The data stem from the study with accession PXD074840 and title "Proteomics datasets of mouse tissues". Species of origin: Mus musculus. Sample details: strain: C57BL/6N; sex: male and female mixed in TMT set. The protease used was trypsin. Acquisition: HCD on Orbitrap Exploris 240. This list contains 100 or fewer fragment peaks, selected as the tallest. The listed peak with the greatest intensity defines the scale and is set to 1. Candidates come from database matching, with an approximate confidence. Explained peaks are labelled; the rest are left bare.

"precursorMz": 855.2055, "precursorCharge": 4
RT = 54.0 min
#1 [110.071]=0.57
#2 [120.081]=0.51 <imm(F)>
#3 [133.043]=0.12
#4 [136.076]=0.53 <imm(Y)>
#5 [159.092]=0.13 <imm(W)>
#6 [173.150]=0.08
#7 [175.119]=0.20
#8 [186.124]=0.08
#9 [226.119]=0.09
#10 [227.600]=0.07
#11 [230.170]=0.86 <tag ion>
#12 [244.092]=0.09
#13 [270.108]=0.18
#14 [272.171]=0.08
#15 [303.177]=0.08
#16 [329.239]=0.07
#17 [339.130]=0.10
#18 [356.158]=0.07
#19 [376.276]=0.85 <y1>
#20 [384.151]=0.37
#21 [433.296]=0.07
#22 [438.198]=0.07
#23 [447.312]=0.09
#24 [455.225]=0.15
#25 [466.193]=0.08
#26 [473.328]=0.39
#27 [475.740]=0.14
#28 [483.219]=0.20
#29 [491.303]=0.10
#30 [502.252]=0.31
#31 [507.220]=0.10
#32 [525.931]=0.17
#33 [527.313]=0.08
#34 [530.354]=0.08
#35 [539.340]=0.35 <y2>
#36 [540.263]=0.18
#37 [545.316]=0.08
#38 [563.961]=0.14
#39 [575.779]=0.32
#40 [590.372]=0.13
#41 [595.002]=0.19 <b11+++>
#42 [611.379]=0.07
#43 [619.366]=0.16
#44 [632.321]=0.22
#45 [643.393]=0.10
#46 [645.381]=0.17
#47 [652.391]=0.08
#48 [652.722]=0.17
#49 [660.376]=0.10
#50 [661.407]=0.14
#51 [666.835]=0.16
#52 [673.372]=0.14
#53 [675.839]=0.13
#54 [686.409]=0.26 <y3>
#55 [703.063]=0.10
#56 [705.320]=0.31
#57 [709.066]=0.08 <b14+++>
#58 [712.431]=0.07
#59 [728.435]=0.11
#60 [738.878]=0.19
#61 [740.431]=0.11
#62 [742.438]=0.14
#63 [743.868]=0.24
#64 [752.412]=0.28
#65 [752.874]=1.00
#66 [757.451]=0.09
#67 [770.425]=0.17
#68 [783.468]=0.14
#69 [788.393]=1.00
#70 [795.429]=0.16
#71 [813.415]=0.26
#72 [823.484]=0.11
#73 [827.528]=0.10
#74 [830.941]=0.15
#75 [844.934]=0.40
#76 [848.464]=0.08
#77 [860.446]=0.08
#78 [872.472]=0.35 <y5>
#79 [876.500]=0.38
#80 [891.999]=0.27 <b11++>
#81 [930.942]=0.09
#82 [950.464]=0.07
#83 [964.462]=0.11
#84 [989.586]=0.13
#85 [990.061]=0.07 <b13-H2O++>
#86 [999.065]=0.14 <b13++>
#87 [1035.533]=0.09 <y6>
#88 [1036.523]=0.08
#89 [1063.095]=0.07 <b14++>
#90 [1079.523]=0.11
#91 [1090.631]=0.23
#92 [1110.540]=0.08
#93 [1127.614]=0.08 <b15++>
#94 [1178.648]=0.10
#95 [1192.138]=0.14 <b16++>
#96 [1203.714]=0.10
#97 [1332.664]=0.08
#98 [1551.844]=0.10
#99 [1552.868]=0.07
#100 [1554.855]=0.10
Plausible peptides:
* [+229.1629]-TK[+229.1629]PIWTRNPDDITQEEYGEFYK[+229.1629]	strong
Monoisotopic mass: 3416.7861 Da | Bond coverage: 9 of 21 | Protein match: Heat shock protein HSP 90-beta (Hsp90ab1, P11499) | Protein's organism: Mus musculus | Observed mass: 3416.793 Da | Residues whose order the peaks leave open: T1-D11, I12-T13, G18-E19